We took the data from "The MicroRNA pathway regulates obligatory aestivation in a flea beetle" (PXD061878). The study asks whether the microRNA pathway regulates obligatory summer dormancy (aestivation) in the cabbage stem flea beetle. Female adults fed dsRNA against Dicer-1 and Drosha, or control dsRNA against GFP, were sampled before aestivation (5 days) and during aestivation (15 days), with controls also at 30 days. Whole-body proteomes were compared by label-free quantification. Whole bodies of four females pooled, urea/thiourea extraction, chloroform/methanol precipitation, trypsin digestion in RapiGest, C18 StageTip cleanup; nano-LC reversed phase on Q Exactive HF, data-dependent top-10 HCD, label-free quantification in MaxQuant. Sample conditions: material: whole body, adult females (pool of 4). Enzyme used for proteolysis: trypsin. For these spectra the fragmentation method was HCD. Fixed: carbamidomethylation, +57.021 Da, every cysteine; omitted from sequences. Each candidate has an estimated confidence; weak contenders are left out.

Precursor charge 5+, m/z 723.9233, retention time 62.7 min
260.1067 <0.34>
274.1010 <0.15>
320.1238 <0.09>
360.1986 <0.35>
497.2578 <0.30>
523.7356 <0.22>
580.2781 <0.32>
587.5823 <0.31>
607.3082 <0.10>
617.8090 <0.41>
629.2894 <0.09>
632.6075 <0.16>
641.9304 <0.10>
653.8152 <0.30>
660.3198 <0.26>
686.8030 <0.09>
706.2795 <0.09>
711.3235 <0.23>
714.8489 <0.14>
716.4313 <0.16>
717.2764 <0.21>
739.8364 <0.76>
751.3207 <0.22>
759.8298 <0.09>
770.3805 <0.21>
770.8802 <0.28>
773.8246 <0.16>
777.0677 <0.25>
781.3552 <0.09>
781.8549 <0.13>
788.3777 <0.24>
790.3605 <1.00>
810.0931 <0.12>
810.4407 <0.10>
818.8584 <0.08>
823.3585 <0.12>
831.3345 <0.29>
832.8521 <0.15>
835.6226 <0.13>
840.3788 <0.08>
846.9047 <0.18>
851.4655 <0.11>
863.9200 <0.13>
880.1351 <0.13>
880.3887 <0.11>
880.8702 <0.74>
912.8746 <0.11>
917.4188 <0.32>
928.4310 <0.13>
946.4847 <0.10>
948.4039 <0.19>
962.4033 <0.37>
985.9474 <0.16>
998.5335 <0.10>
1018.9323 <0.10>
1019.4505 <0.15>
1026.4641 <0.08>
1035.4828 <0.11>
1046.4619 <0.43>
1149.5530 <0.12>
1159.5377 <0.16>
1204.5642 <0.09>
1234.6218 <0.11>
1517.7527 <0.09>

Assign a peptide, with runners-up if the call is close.
VCEDGSSFNHYHLVDYLTGDFLEEQYHGQR
Match confidence: confident

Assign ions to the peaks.
260.1067: b2 | 274.1010: int(TGD) | 320.1238: int(GDF) | 360.1986: y3 | 497.2578: y4 | 523.7356: y8^2+ | 580.2781: y9^2+ | 587.5823: b15^3+ | 641.9304: b16^3+ | 653.8152: y10^2+ | 660.3198: y5 | 711.3235: y11^2+ | 717.2764: b12^2+ | 739.8364: y12^2+ | 773.8246: b13^2+ | 781.3552: y13-H2O^2+ | 781.8549: y13-NH3^2+ | 788.3777: y6 | 790.3605: y13^2+ | 823.3585: b14^2+ | 846.9047: y14^2+ | 880.8702: b15^2+ | 917.4188: y7 | 928.4310: y15^2+ | 962.4033: b16^2+ | 985.9474: y16^2+ | 1018.9323: b17^2+ | 1026.4641: y17-H2O^2+ | 1035.4828: y17^2+ | 1046.4619: y8 | 1159.5377: y9

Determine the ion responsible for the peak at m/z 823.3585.
Identity of m/z 823.3585: b14^2+ - the first 14 residues (VCEDGSSFNHYHLV), charge 2+.

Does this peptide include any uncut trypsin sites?
No missed sites.